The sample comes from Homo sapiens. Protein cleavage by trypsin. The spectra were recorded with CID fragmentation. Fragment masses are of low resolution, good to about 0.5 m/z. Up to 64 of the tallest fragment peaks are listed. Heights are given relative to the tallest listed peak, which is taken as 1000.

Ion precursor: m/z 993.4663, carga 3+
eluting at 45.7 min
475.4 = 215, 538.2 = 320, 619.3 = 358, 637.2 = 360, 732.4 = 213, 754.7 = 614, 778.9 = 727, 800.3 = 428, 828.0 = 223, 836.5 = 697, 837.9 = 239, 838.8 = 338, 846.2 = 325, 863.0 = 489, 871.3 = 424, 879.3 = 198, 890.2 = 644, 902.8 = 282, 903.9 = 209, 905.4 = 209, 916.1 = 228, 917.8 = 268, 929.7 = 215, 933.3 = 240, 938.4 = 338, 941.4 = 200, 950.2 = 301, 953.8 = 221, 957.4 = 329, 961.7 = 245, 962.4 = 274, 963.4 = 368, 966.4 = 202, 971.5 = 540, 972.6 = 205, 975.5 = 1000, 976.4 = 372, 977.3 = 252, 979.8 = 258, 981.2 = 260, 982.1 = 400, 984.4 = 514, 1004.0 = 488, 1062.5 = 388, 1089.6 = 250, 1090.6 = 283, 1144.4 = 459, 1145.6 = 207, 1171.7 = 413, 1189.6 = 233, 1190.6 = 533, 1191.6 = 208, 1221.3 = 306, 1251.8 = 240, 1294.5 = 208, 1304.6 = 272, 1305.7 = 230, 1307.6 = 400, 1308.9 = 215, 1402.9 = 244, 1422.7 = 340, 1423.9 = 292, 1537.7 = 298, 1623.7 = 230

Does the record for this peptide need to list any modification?
Yes, the peptide carries a TMT 6/10/11-plex tag on the N-terminus and carbamidomethylation on C14.

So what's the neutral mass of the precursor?
A neutral mass of 2977.377 Da follows from (m/z − 1.00728) × 3.

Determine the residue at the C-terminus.
Arginine, symbol R.

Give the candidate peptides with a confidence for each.
(tmt)-FLELNSEQNHDDYC(cam)LAYVFTDR
Confidence in the match: very strong

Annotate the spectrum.
b11++ at 778.9 | b12++ at 836.5 | b8 at 1190.6 | y8 at 984.4 | y9 at 1144.4 | y6 at 800.3 | y7 at 871.3 | b17++ at 1171.7 | y10 at 1307.6 | b7 at 1062.5 | y5 at 637.2 | b3 at 619.3 | y11 at 1422.7 | y4 at 538.2 | b18++ at 1221.3 | y12 at 1537.7 | b9 at 1304.6 | b13++ at 917.8 | b21++ at 1402.9 | b6 at 933.3 | y13++ at 837.9 | b9 M+1 at 1305.7 | b4 at 732.4 | a6 at 905.4 | b8 M+1 at 1191.6 | b19++ at 1294.5 | y9 M+1 at 1145.6 | y8-H2O at 966.4

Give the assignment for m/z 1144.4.
m/z 1144.4 is assigned as y9, that is, the last 9 residues (CLAYVFTDR), charge 1+.

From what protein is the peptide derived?
Disintegrin and metalloproteinase domain-containing protein 10 (ADAM10, O14672), residues 300 to 321.

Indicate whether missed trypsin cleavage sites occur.
There are none.

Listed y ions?
y4, y5, y6, y7, y8, y9, y10, y11, y12 and y13.